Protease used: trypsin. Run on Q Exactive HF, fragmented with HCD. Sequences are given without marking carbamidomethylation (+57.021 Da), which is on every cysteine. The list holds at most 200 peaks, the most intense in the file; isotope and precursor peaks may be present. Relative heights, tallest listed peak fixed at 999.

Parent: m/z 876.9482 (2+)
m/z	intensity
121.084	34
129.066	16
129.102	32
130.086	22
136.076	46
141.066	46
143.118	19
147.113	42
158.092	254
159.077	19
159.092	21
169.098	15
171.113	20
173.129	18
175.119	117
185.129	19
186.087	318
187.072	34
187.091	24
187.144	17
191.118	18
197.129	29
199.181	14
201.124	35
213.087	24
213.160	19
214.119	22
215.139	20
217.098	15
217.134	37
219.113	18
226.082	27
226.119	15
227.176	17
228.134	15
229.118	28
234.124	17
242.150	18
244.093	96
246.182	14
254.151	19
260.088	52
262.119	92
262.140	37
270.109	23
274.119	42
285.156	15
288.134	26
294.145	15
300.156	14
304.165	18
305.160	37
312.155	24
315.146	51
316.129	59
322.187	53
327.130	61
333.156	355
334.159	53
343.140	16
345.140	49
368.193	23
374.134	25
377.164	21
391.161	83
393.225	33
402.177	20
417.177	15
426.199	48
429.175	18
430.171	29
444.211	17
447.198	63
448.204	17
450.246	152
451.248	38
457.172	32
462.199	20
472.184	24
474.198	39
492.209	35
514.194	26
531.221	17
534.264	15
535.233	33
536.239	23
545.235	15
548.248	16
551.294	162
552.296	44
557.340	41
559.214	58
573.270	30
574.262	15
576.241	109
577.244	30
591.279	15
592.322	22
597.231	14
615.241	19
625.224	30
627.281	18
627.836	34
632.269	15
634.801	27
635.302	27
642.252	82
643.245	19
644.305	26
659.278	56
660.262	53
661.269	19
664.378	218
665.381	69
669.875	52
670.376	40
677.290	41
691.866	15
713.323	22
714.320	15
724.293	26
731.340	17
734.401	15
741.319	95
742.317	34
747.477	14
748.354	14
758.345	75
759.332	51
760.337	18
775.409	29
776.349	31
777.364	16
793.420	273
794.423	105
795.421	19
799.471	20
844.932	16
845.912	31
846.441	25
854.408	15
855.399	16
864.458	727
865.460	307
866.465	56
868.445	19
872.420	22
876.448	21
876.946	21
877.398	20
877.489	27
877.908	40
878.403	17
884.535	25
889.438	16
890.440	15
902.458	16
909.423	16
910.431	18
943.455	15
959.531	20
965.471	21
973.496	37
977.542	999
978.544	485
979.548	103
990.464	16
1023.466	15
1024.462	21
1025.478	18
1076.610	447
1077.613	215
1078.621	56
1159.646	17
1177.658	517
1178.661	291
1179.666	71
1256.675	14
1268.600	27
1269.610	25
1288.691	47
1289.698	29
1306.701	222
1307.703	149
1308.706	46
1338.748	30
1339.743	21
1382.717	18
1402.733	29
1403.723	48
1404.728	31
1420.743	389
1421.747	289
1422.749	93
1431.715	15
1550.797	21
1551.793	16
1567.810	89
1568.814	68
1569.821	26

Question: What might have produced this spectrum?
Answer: {"NAFNETVIAELTGAFR": "99%"}

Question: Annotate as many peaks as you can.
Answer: internal GA (129.07) | internal TG-18 (141.07) | a2 (158.09) | internal TG (159.08) | internal TV-28 (173.13) | y1 (175.12) | internal IA (185.13) | b2 (186.09) | b2+i (187.09) | internal LT-28 (187.14) | internal AF-28 (191.12) | internal LT-18 (197.13) | internal TV (201.12) | internal VI (213.16) | internal LT (215.14) | internal AF (219.11) | internal NE-18 (226.08) | internal FN-28 (234.12) | internal NE (244.09) | internal FN (262.12) | a3 (305.16) | b3-18 (315.15) | b3-17 (316.13) | y2 (322.19) | internal NET-18 (327.13) | b3 (333.16) | b3+i (334.16) | internal NET (345.14) | internal FNE (391.16) | y3 (393.23) | b4-17 (430.17) | internal NETV (444.21) | b4 (447.20) | b4+i (448.20) | y4 (450.25) | y4+i (451.25) | internal AFNE (462.20) | internal FNET (492.21) | y5-17 (534.26) | a5 (548.25) | y5 (551.29) | y5+i (552.30) | b5-17 (559.21) | b5 (576.24) | b5+i (577.24) | b6-18 (659.28) | b6-17 (660.26) | b6-17+i (661.27) | y6 (664.38) | y6+i (665.38) | b6 (677.29) | b7-18 (758.35) | b7-17 (759.33) | b7-17+i (760.34) | y7-18 (775.41) | y7 (793.42) | y7+i (794.42) | y7+2i (795.42) | y8-18 (846.44) | y8 (864.46) | y8+i (865.46) | y8+2i (866.47) | b8-17 (872.42) | prec^2 (876.95) | b8 (889.44) | b8+i (890.44) | b9-17 (943.46) | y9-18 (959.53) | y9 (977.54) | y9+i (978.54) | y9+2i (979.55) | y10 (1076.61) | y10+i (1077.61) | y10+2i (1078.62) | y11-18 (1159.65) | y11 (1177.66) | y11+i (1178.66) | y11+2i (1179.67) | y12-18 (1288.69) | y12-18+i (1289.70) | y12 (1306.70) | y12+i (1307.70) | y12+2i (1308.71) | y13-18 (1402.73) | y13-17 (1403.72) | y13-17+i (1404.73) | y13 (1420.74) | y13+i (1421.75) | y13+2i (1422.75) | b14 (1431.72) | y14-17 (1550.80) | y14-17+i (1551.79) | y14 (1567.81) | y14+i (1568.81) | y14+2i (1569.82)